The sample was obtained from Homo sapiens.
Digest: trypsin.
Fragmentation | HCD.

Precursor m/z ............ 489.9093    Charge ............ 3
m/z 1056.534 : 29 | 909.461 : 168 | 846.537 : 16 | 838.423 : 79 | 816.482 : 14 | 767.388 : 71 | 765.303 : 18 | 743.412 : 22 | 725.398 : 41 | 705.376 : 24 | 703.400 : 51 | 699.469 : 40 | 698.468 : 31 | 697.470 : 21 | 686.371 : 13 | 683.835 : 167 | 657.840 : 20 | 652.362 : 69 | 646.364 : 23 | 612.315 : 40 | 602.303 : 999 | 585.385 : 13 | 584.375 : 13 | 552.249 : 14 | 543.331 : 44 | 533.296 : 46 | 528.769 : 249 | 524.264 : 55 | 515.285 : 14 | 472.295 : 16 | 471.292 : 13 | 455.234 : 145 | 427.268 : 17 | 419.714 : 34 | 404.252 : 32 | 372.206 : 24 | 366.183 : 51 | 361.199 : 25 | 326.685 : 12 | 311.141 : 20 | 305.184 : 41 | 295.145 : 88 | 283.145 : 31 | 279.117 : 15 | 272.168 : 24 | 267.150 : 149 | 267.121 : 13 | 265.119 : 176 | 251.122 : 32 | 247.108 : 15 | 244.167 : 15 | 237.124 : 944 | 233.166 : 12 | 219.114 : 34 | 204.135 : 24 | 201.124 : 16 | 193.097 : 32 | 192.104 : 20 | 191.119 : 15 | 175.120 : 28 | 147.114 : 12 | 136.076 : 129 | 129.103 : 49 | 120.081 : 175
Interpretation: TYFFAADKYWR
Conf.: firm, 99%
Precursor error: +5.3 ppm | Matched intensity: 81% | Species: Homo sapiens | Observed mass: 1466.706 Da | Residues whose order the peaks leave open: none
Ions assigned:
- 602.303: y9^2
- 237.124: a2
- 528.769: y8^2
- 265.119: b2
- 120.081: imm. F
- 909.461: y7
- 683.835: y10^2
- 267.150: internal-FF-28
- 455.234: y7^2
- 136.076: imm. Y
- 295.145: internal-FF
- 838.423: y6
- 767.388: y5
- 652.362: y4
- 524.264: y3
- 366.183: internal-FFA
- 419.714: y6^2
- 219.114: internal-FA
- 283.145: internal-YF-28
- 1056.534: y8
- 175.120: y1
- 361.199: y2
- 311.141: internal-YF
- 191.119: internal-FA-28
- 247.108: b2-18
- 326.685: y4^2